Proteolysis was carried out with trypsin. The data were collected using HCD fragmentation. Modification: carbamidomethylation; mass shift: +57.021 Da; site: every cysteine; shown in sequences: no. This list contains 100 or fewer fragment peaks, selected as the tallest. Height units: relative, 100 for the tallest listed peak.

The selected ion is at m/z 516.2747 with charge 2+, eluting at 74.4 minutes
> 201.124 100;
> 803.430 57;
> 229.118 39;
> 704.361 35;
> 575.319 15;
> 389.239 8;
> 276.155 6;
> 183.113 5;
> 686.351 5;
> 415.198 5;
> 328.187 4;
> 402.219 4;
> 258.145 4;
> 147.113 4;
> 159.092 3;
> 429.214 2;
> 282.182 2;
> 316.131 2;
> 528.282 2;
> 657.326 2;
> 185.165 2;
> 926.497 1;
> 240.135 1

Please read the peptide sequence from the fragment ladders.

Precursor m/z = 516.2747, charge = 2+, neutral mass = 1030.535 Da.

We read the y series from the C-terminus, starting from water plus a proton (19.018):
y1 147.113: +128.095 = K
y2 276.155: +129.042 = E
y3 389.239: +113.084 = L/I
y4 575.319: +186.080 = W
y5 704.361: +129.042 = E
y6 803.430: +99.069 = V
Interval from the last y ion to the full peptide (MH+): 228.11 = a gap that fits D + L/I, or E + V, or M + P (order open)

Start at 1.007 (a proton) and follow the b series from the N-terminus:
b2 229.118: +228.111 = a gap that fits D + L/I, or E + V, or M + P (order open)
b3 328.187: +99.069 = V

Sequence with mass gaps: {228.111}VEWLEK. L stands for leucine or isoleucine, which have the same mass.

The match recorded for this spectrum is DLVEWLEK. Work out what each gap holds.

228.111: DL, 228.111 by calculation
The whole peptide comes to 1030.534 Da, against 1030.535 measured.

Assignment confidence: 99%
Identified fragments:
| m/z | ion |
|---|---|
| 147.113 | y1 |
| 276.155 | y2 |
| 389.239 | y3 |
| 575.319 | y4 |
| 704.361 | y5 |
| 803.430 | y6 |
| 402.219 | y6^2+ |
| 229.118 | b2 |
| 328.187 | b3 |
| 258.145 | y2-H2O |
| 686.351 | y5-H2O |
| 201.124 | a2 |
| 316.131 | EW internal |
| 415.198 | VEW internal |
| 429.214 | EWL internal |
| 528.282 | LVEW internal |
| 159.092 | W immonium |